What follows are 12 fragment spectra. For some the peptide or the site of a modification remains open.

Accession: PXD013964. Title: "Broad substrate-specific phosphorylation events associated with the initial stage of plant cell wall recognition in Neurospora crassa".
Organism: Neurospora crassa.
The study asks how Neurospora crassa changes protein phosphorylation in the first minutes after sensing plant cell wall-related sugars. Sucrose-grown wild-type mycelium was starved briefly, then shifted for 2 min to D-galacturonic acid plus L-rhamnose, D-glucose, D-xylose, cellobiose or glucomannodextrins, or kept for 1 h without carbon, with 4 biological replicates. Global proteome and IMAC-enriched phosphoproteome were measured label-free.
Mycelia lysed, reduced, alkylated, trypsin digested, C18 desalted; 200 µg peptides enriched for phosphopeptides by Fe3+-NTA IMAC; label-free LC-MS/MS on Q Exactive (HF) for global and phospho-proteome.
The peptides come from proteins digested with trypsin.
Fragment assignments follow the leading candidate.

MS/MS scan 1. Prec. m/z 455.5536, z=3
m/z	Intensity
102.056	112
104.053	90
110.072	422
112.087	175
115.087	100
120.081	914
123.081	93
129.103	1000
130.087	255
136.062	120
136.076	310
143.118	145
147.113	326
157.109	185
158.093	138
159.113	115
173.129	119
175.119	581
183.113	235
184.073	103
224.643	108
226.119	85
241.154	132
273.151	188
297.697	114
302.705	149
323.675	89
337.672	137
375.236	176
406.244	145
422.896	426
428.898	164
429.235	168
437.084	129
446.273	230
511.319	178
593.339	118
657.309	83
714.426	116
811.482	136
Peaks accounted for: [(175.119, "y1 +R"), (375.236, "y3 +SL"), (446.273, "y4 +A"), (593.339, "y5 +F"), (157.109, "b2++ +RR"), (158.093, "y1-NH3"), (273.151, "b4-H3PO4++"), (337.672, "b5-H3PO4++"), (422.896, "p-H3PO4+++"), (102.056, "imm E"), (112.087, "imm R-NH3"), (120.081, "imm F"), (136.076, "imm Y")]
Proposed peptide: RRYS[Phospho]EFASLR
Certainty: firm
Intensity explained: 43% | Bond coverage: 5 of 9

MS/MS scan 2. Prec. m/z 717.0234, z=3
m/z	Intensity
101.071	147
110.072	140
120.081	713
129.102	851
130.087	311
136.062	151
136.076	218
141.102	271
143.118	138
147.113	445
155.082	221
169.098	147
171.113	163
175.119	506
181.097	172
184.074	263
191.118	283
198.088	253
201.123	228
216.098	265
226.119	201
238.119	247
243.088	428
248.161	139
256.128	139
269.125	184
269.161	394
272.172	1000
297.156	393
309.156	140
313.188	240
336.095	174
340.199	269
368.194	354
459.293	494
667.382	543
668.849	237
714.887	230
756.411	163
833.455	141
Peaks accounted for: [(147.113, "y1 +K"), (459.293, "y4 +PSK"), (714.887, "y14++"), (216.098, "b3 +AGS"), (129.102, "y1-H2O"), (130.087, "y1-NH3"), (756.411, "y15-H3PO4++"), (833.455, "y17-H3PO4++"), (198.088, "b3-H2O"), (297.156, "b4-H2O"), (368.194, "b5-H2O"), (101.071, "a2"), (226.119, "internal APG"), (313.188, "internal PSK"), (336.095, "internal PGT[Phospho]")]
Proposed peptide: AGSVAPGT[Phospho]PTTADADGKLPSKK
Certainty: fair
Other candidates: AGS[Phospho]VAPGTPTTADADGKLPSKK - speculative

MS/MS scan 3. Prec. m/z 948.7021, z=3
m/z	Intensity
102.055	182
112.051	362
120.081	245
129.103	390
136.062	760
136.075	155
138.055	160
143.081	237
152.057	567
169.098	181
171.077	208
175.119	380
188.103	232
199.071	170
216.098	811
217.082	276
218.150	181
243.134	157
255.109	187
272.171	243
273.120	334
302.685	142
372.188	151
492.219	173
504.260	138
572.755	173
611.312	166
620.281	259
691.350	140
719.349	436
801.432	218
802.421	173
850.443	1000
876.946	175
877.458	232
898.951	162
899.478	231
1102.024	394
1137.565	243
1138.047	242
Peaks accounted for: [(218.150, "y2 +AK"), (129.103, "y1-H2O"), (102.055, "imm E"), (120.081, "imm F")]
Proposed peptide: FETTAS[Phospho]NPASAQGDDDVEMT[Phospho]GGVADAK
Certainty: speculative
Other candidates: FETT[Phospho]ASNPASAQGDDDVEMT[Phospho]GGVADAK - speculative; FETTASNPAS[Phospho]AQGDDDVEMT[Phospho]GGVADAK - speculative; FET[Phospho]TASNPASAQGDDDVEMT[Phospho]GGVADAK - speculative

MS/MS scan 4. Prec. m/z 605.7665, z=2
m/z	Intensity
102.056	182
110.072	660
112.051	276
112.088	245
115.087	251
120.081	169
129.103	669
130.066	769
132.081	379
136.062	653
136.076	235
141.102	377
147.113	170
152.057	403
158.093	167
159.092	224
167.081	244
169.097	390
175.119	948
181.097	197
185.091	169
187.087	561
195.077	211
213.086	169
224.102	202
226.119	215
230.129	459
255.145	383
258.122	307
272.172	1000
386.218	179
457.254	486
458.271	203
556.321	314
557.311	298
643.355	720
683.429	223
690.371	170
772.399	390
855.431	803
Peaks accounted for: [(175.119, "y1 +R"), (272.172, "y2 +P"), (386.218, "y3 +N"), (457.254, "y4 +A"), (556.321, "y5 +V"), (643.355, "y6 +S"), (772.399, "y7 +E"), (258.122, "b2 +AW"), (158.093, "y1-NH3"), (255.145, "y2-NH3"), (855.431, "y8-H3PO4"), (230.129, "a2"), (102.056, "imm E"), (112.088, "imm R-NH3"), (159.092, "imm W")]
Proposed peptide: AWT[Phospho]ESVANPR
Certainty: firm
Intensity explained: 45% | Bond coverage: 8 of 9

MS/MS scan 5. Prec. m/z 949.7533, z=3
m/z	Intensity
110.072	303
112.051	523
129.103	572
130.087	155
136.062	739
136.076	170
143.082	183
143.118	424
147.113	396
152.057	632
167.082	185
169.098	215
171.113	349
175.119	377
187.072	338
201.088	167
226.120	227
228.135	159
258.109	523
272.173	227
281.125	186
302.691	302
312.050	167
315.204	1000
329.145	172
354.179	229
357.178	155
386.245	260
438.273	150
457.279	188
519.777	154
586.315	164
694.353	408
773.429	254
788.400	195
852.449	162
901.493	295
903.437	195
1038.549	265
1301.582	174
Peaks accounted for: [(175.119, "y1 +R"), (773.429, "y6"), (901.493, "y7 +Q"), (1038.549, "y8 +H"), (519.777, "y8++"), (171.113, "b2 +LG"), (354.179, "b4-H3PO4"), (143.118, "a2"), (110.072, "imm H"), (136.076, "imm Y")]
Proposed peptide: LGNS[Phospho]PYASQNQSTTS[Phospho]IHQTLQQQR
Certainty: speculative
Other candidates: LGNS[Phospho]PYASQNQS[Phospho]TTSIHQTLQQQR - speculative; LGNS[Phospho]PYAS[Phospho]QNQSTTSIHQTLQQQR - speculative; LGNS[Phospho]PYASQNQSTT[Phospho]SIHQTLQQQR - speculative

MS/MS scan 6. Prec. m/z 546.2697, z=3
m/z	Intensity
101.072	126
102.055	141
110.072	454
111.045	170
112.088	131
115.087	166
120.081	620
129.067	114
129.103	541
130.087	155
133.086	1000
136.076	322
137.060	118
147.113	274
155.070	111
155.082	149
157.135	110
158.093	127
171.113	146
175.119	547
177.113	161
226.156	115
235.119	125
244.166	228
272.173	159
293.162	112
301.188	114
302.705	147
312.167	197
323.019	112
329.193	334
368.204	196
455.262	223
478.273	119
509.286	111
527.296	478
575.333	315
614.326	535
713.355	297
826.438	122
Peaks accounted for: [(175.119, "y1 +R"), (329.193, "y3 +PG"), (527.296, "y5 +PT"), (614.326, "y6 +S"), (158.093, "y1-NH3"), (312.167, "y3-NH3"), (509.286, "y5-H2O"), (713.355, "b8-H3PO4"), (826.438, "b9-H3PO4"), (112.088, "imm R-NH3")]
Proposed peptide: LS[Phospho]IGSASDIVSPTPGR
Certainty: speculative
Other candidates: LSIGSAS[Phospho]DIVSPTPGR - speculative; LSIGS[Phospho]ASDIVSPTPGR - speculative

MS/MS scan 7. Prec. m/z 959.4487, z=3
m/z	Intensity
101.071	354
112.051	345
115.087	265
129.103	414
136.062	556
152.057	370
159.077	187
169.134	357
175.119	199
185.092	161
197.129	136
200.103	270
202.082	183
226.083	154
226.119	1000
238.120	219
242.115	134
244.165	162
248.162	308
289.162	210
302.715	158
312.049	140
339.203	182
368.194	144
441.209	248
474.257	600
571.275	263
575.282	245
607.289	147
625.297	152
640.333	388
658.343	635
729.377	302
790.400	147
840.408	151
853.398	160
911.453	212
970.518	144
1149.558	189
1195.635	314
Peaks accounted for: [(248.162, "y2 +TK"), (474.257, "y4 +PE"), (658.343, "y6 +PS"), (729.377, "y7 +A"), (970.518, "y9 +IQ"), (1195.635, "y11 +PQ"), (159.077, "b2 +TG"), (441.209, "b5 +GPQ"), (129.103, "y1-H2O"), (640.333, "y6-H2O"), (840.408, "y8-NH3"), (625.297, "b7-H2O"), (339.203, "internal PQI"), (368.194, "internal PAAQ"), (101.071, "imm Q")]
Proposed peptide: TGGPQTTSPAAQSTASAS[Phospho]PQIQAPSPETK
Certainty: tentative
Other candidates: TGGPQTTS[Phospho]PAAQSTASASPQIQAPSPETK - speculative; TGGPQTTSPAAQSTAS[Phospho]ASPQIQAPSPETK - speculative

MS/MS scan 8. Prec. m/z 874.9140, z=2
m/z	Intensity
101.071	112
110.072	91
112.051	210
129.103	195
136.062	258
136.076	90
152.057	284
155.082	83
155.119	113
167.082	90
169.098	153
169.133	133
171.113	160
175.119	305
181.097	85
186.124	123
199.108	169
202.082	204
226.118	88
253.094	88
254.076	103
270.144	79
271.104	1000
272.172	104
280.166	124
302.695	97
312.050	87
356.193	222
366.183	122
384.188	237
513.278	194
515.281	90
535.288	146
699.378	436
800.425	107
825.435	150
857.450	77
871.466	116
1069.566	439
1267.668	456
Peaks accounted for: [(175.119, "y1 +R"), (699.378, "y7"), (800.425, "y8 +T"), (871.466, "y9 +A"), (1069.566, "y11 +PT"), (535.288, "y11++"), (1267.668, "y13 +PT"), (202.082, "b2 +SN"), (271.104, "b3-H3PO4"), (384.188, "b4-H3PO4"), (171.113, "internal PT-CO"), (181.097, "internal PT-H2O"), (199.108, "internal PT"), (270.144, "internal PTA")]
Proposed peptide: SNS[Phospho]LPTPTATPSGSPVR
Certainty: good
Other candidates: S[Phospho]NSLPTPTATPSGSPVR - speculative
Intensity explained: 53% | Bond coverage: 7 of 16

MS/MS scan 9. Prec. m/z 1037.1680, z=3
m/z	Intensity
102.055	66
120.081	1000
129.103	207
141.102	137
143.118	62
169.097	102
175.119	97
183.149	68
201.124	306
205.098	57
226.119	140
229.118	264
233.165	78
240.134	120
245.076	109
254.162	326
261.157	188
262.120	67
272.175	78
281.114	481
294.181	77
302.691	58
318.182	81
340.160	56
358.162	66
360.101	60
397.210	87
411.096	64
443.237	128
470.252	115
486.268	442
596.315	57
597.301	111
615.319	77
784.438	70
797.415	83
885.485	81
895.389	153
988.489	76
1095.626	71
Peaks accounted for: [(261.157, "y2 +NK"), (486.268, "y4 +PQ"), (784.438, "y7 +AVQ"), (885.485, "y8 +T"), (443.237, "y8++"), (1095.626, "y10 +PL"), (254.162, "b2 +RP"), (895.389, "b7"), (129.103, "y1-H2O"), (597.301, "y5-NH3"), (470.252, "b4-H3PO4"), (797.415, "b7-H3PO4"), (141.102, "internal PA-CO"), (169.097, "internal PA"), (201.124, "internal SI"), (226.119, "internal QP"), (229.118, "internal LD"), (245.076, "internal DE"), (340.160, "internal PQN"), (358.162, "internal LDE"), (397.210, "internal PALD"), (102.055, "imm E"), (120.081, "imm F")]
Proposed peptide: RPS[Phospho]FPVMPALDENSIVT[Phospho]PLTAVQPQNK
Certainty: fair
Other candidates: RPS[Phospho]FPVMPALDENS[Phospho]IVTPLTAVQPQNK - speculative

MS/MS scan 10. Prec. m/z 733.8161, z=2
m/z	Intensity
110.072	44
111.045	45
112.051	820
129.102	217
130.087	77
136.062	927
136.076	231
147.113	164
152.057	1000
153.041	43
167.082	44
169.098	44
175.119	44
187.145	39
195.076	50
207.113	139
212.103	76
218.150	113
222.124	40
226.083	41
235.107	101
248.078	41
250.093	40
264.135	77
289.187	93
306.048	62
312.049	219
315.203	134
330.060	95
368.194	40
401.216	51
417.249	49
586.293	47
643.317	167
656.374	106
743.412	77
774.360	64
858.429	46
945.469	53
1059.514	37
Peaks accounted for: [(147.113, "y1 +K"), (218.150, "y2 +A"), (289.187, "y3 +A"), (417.249, "y4 +Q"), (656.374, "y7 +PAA"), (743.412, "y8 +S"), (858.429, "y9 +D"), (945.469, "y10 +S"), (1059.514, "y11 +N"), (129.102, "y1-H2O"), (130.087, "y1-NH3")]
Proposed peptide: [Acetyl]-ST[Phospho]PNSDSPAAQAAK
Certainty: tentative
Other candidates: [Acetyl]-S[Phospho]TPNSDSPAAQAAK - speculative

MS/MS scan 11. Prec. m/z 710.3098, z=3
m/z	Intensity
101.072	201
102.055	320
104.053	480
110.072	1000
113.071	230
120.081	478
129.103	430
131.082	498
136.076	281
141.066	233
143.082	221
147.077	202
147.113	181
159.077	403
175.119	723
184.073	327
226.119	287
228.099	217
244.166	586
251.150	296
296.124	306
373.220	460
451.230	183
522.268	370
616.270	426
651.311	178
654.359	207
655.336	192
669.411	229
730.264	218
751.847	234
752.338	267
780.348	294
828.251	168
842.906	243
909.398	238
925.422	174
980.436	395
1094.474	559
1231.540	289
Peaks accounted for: [(175.119, "y1 +R"), (451.230, "y3 +FE"), (226.119, "y3++"), (522.268, "y4 +A"), (651.311, "y5 +E"), (780.348, "y6 +E"), (909.398, "y7 +E"), (980.436, "y8 +A"), (1094.474, "y9 +N"), (1231.540, "y10 +H"), (616.270, "y10++"), (751.847, "y13++ +TGL"), (159.077, "b2 +AS"), (842.906, "y15-H3PO4++"), (141.066, "b2-H2O"), (228.099, "b3-H2O"), (131.082, "a2"), (251.150, "internal LH"), (102.055, "imm E"), (110.072, "imm H"), (120.081, "imm F")]
Proposed peptide: ASSTS[Phospho]LTGLHNAEEEAFER
Certainty: fair
Other candidates: ASS[Phospho]TSLTGLHNAEEEAFER - speculative

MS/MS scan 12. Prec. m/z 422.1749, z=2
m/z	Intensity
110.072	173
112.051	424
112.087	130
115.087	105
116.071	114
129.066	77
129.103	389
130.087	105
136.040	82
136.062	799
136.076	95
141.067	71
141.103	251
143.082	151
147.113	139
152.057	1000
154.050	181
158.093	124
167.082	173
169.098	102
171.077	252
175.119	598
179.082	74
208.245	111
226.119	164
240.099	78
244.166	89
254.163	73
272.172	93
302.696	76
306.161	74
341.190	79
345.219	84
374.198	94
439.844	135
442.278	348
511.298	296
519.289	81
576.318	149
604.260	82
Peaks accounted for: [(175.119, "y1 +R"), (345.219, "y3 +AV"), (442.278, "y4 +P"), (158.093, "y1-NH3"), (511.298, "y5-H3PO4"), (171.077, "b2-CH4SO"), (112.087, "imm R-NH3")]
Proposed peptide: SM[Oxidation]S[Phospho]PAVR
Certainty: good
Other candidates: S[Phospho]M[Oxidation]SPAVR - speculative
Intensity explained: 24% | Bond coverage: 3 of 6